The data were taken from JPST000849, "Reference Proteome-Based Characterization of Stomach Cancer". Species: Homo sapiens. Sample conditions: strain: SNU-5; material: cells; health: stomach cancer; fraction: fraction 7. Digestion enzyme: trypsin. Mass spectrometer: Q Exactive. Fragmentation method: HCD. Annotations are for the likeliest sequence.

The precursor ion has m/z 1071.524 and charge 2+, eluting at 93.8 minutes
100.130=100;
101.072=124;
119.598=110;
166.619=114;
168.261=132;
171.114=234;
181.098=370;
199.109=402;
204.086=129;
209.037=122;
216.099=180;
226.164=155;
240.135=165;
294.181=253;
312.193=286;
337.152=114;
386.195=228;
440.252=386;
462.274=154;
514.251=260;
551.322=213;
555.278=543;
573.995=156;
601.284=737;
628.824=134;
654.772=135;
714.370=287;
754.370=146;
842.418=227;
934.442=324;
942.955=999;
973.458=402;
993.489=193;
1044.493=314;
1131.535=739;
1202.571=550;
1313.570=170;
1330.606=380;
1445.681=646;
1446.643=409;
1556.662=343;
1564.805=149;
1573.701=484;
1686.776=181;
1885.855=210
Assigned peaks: 226.164 -> y2+ +AK(+8.01), 386.195 -> y3+ +C(+57.02), 514.251 -> y4+ +Q, 601.284 -> y5+ +S, 714.370 -> y6+ +L, 842.418 -> y7+ +Q, 973.458 -> y8+ +M, 1044.493 -> y9+ +A, 1131.535 -> y10+ +S, 1202.571 -> y11+ +A, 1445.681 -> y13+ +DQ, 1573.701 -> y14+ +Q, 1686.776 -> y15+ +I, 942.955 -> y17++ +PT, 1556.662 -> y14-NH3+, 934.442 -> y17-NH3++, 240.135 -> b3-H2O+, 551.322 -> b6-H2O+, 993.489 -> b10-H2O+, 171.114 -> internal PT-CO, 181.098 -> internal PT-H2O, 199.109 -> internal PT, 216.099 -> internal SQ, 294.181 -> internal PTI-H2O, 312.193 -> internal PTI, 440.252 -> internal PTIQ, 555.278 -> internal PTIQD, 101.072 -> immonium Q
Possible peptides:
1. ASVPTIQDQASAMQLSQC(+57.02)AK(+8.01) (99%)
Formula: C81[13C]6H148N24[15N]2O32S2
Matched intensity: 78%
Backbone bonds with an ion: 14 of 19
Source protein: Talin-1 (TLN1, Q9Y490)
Protein positions: 1006-1025
Species: Homo sapiens
Measured neutral mass: 2141.033 Da
Order taken from the database: A1-V3, P4-T5, D8-Q9, A19-K20